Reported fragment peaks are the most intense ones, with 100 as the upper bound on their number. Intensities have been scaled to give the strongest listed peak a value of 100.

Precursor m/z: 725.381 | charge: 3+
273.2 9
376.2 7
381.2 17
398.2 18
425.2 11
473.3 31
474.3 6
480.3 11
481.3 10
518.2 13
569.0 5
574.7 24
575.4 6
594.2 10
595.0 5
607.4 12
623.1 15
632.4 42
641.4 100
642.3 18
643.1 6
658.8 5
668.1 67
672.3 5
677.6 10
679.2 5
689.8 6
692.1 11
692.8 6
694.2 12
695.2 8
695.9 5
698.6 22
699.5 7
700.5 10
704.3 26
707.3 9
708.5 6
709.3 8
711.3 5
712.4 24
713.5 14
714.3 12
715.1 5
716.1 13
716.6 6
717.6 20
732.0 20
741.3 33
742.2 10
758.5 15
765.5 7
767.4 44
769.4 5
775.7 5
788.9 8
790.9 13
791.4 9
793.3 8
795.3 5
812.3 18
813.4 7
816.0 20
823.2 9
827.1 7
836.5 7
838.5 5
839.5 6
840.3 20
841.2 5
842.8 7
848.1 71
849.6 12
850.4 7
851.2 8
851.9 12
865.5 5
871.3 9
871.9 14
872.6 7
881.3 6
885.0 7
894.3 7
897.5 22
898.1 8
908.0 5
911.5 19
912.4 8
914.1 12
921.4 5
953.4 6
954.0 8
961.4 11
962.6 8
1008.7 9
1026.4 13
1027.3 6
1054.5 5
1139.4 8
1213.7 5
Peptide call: [TMT6plex]-C[Trioxidation]VNM[Oxidation]VADLWHAPAPK[TMT6plex]
How sure: probable
Modified residues: a TMT 6/10/11-plex tag on the N-terminus, trioxidation on C1, oxidation on M4 and a TMT 6/10/11-plex tag on K15; Chemical formula: C90[13C]8H154N22[15N]2O27S2; Matched intensity: 60%; Observed mass: 2173.121 Da
Assigned peaks: y1 +K[TMT6plex] at 376.2; y2 +P at 473.3; y4 +PA at 641.4; y5 +A at 712.4; y6 +H at 849.6; y6^2 at 425.2; y7^2 +W at 518.2; y8^2 +L at 574.7; y9^2 +D at 632.4; y10^2 +A at 668.1; y11^2 +V at 717.6; y12^2 +M[Oxidation] at 790.9; y13^2 +N at 848.1; y14^2 +V at 897.5; b1 +[TMT6plex]-C[Trioxidation] at 381.2; b2 +V at 480.3; b3 +N at 594.2; b4 +M[Oxidation] at 741.3; b5 +V at 840.3; b6 +A at 911.5; b7 +D at 1026.4; b10^2 +LWH at 732.0; b11^2 +A at 767.4; b12^2 +P at 816.0; b13^2 +A at 851.9; b6-17 at 894.3; b11-18^2 at 758.5; a5 at 812.3; y2 isotope at 474.3; b3 isotope at 595.0; y4 isotope at 642.3; y5 isotope at 713.5; b4 isotope at 742.2; b5 isotope at 841.2; y6 isotope at 850.4; b6 isotope at 912.4; b7 isotope at 1027.3

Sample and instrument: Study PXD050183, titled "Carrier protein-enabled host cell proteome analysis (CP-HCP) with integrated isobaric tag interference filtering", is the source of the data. The biological material was derived from Escherichia coli. Experimental condition: strain: DH5-alpha; material: cell lysate digest; medium: LB broth. The enzyme used for digestion was trypsin. Precursors were fragmented using CID; instrument: Orbitrap Fusion. Fragments were measured at unit resolution, so match them within 0.5 m/z.